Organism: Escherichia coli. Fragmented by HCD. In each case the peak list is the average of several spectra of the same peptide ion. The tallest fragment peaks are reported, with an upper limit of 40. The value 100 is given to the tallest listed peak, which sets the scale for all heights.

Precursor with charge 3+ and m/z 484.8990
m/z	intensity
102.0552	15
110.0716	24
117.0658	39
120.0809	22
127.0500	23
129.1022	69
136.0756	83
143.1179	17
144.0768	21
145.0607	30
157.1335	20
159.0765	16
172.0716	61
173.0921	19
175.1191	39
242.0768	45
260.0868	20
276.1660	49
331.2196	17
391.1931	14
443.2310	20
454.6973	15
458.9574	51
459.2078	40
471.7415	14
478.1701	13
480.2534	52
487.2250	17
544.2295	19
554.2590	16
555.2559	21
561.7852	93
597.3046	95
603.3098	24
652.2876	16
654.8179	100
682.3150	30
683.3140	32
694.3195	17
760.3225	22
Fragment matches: y1 +R at 175.1191, y2 +R at 331.2196, y8²⁺ at 480.2534, y9²⁺ +Y at 561.7852, y10²⁺ +A at 597.3046, y11²⁺ +D at 654.8179, b2 +GS at 145.0607, b3 +D at 260.0868, y3-NH3 at 443.2310, y8-NH3²⁺ at 471.7415, b2-H2O at 127.0500, b3-H2O at 242.0768, a2 at 117.0658, E immonium at 102.0552, Y immonium at 136.0756
Leading candidate: GSDAYNQGLSERR (99%)
Cleavages seen: 6 of 12 | Source protein: Outer membrane protein A (ompA, P0A910) | Residues: 265-277 | Protein's organism: Escherichia coli